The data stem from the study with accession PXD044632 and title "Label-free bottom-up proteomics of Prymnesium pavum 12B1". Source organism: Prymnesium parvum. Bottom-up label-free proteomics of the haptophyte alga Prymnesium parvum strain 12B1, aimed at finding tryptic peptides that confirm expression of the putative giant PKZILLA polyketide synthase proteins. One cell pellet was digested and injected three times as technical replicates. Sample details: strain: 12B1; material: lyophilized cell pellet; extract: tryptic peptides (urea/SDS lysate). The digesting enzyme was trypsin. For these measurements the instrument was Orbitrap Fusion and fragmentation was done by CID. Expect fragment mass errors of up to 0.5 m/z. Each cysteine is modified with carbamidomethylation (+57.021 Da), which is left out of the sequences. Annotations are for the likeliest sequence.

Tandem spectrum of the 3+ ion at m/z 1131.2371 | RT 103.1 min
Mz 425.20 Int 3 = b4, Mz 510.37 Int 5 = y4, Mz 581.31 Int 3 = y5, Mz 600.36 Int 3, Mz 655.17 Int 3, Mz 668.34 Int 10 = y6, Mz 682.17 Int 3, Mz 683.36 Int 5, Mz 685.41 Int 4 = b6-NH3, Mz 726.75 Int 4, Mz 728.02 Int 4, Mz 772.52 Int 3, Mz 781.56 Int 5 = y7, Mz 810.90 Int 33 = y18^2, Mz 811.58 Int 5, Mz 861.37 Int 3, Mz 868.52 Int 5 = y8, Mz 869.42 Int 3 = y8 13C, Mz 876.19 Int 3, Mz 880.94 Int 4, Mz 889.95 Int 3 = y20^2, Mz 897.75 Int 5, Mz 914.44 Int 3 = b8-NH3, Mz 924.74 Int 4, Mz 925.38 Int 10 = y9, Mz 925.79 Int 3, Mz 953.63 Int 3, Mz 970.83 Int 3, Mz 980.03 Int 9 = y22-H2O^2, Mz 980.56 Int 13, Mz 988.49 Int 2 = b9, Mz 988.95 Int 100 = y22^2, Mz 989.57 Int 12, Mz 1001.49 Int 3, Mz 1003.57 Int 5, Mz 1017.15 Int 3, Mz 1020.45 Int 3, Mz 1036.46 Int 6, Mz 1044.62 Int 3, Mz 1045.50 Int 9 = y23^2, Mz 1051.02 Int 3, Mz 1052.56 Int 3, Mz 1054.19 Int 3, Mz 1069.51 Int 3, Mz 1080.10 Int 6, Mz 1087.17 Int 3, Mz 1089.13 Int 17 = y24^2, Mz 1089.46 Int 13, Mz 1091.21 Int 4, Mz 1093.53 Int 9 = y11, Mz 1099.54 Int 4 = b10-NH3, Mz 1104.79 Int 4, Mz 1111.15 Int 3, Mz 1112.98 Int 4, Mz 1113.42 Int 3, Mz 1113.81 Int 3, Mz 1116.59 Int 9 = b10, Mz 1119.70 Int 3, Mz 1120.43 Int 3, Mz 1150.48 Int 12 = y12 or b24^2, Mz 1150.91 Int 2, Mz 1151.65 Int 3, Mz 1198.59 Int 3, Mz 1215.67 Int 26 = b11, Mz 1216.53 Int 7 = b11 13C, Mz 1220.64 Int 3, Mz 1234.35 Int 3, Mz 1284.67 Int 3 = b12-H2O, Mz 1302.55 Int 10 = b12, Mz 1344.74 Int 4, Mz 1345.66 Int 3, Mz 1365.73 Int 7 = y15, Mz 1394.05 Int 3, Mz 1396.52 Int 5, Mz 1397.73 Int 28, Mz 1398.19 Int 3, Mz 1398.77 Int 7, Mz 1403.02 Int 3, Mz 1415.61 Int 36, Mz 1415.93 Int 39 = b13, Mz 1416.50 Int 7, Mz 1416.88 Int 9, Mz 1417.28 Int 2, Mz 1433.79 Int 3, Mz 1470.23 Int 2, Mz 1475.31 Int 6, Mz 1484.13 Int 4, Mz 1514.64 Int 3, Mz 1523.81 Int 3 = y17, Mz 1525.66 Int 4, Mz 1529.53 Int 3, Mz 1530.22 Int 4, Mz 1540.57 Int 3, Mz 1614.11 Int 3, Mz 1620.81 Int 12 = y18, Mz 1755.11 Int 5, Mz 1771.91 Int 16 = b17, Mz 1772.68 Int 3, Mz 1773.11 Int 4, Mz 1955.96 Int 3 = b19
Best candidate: VIVIYNDNGQVSLPTGTPSAGGTGPAGSLSAYTAR (confidence 99%)
Modified residues: none; Molecular formula: C147H235N41O51; Precursor mass error: -4.7 ppm; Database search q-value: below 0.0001; Source protein: 1-deoxy-D-xylulose-5-phosphate synthase (AB1Y20_016559, A0AB34ID38); Position in protein: 234-268; Species: Prymnesium parvum